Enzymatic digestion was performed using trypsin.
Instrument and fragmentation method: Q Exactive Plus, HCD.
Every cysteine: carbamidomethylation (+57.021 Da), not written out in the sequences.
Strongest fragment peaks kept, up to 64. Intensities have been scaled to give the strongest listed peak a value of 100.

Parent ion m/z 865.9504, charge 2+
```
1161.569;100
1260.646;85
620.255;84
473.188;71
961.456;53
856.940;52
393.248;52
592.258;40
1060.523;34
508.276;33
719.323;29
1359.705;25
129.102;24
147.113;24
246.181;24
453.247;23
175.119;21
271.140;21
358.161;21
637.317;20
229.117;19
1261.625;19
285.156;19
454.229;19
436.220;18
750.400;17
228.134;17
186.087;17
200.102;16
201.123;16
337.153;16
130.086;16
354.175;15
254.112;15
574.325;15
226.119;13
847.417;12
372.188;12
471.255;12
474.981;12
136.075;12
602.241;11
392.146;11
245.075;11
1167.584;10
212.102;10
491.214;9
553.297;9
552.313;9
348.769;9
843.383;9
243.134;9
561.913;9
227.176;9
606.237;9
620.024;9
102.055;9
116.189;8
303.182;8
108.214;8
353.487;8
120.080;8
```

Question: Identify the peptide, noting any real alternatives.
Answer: QAATVVTVEEESALQR - high

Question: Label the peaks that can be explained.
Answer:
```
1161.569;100 y10
1260.646;85 y11
620.255;84 unassigned
473.188;71 unassigned
961.456;53 y8
856.940;52 precursor-H2O^2
393.248;52 unassigned
592.258;40 unassigned
1060.523;34 y9
508.276;33 unassigned
719.323;29 unassigned
1359.705;25 y12
129.102;24 unassigned
147.113;24 unassigned
246.181;24 unassigned
453.247;23 b5-H2O
175.119;21 y1
271.140;21 b3
358.161;21 internal VEE
637.317;20 unassigned
229.117;19 internal VE
1261.625;19 unassigned
285.156;19 unassigned
454.229;19 b5-NH3
436.220;18 unassigned
750.400;17 unassigned
228.134;17 unassigned
186.087;17 unassigned
200.102;16 b2
201.123;16 internal TV
337.153;16 unassigned
130.086;16 unassigned
354.175;15 b4-H2O
254.112;15 b3-NH3
574.325;15 y5
226.119;13 unassigned
847.417;12 unassigned
372.188;12 b4
471.255;12 b5
474.981;12 unassigned
136.075;12 unassigned
602.241;11 unassigned
392.146;11 unassigned
245.075;11 unassigned
1167.584;10 unassigned
212.102;10 unassigned
491.214;9 unassigned
553.297;9 b6-NH3
552.313;9 b6-H2O
348.769;9 unassigned
843.383;9 unassigned
243.134;9 unassigned
561.913;9 unassigned
227.176;9 unassigned
606.237;9 unassigned
620.024;9 unassigned
102.055;9 immonium E
116.189;8 unassigned
303.182;8 unassigned
108.214;8 unassigned
353.487;8 unassigned
120.080;8 unassigned
```